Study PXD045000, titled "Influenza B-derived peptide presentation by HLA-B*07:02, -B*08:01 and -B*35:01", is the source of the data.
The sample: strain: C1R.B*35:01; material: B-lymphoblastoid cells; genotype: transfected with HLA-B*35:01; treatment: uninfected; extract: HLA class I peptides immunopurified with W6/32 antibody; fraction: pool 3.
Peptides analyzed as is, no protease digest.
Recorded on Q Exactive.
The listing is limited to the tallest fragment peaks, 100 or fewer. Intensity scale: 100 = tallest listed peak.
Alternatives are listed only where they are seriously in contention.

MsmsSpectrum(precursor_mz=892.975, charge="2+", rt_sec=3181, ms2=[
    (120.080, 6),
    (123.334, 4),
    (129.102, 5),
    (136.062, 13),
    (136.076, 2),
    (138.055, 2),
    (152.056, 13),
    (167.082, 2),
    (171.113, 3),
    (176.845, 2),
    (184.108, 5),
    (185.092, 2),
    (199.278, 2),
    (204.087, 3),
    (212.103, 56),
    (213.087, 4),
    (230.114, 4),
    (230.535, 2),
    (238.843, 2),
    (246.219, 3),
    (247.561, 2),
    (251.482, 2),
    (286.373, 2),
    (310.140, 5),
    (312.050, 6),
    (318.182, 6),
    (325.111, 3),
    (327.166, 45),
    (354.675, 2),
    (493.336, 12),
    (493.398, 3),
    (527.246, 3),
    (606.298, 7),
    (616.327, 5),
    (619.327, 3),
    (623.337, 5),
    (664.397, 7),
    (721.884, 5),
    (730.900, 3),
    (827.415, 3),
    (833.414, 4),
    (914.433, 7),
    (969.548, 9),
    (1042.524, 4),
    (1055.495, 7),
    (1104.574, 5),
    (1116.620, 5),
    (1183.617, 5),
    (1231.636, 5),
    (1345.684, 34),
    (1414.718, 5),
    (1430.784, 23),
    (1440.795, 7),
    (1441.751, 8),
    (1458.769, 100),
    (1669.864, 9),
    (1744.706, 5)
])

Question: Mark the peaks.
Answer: 120.08 (imm(F)); 171.11 (b2); 212.10 (y2-H2O); 213.09 (y2-NH3); 230.11 (y2); 310.14 (y3-NH3); 318.18 (b3); 327.17 (y3); 616.33 (b11^2+); 664.40 (b6-H2O); 969.55 (b9); 1116.62 (b10); 1231.64 (b11); 1345.68 (b12); 1430.78 (a13); 1441.75 (b13-NH3); 1458.77 (b13); 1669.86 (b15)

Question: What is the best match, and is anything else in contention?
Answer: VAFVKHSTVFDNLPNP
Confidence: secure
Could also be: nothing close

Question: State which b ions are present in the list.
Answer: b2, b3, b9, b10, b11, b12, b13 and b15.

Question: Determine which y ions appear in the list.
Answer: y2 and y3.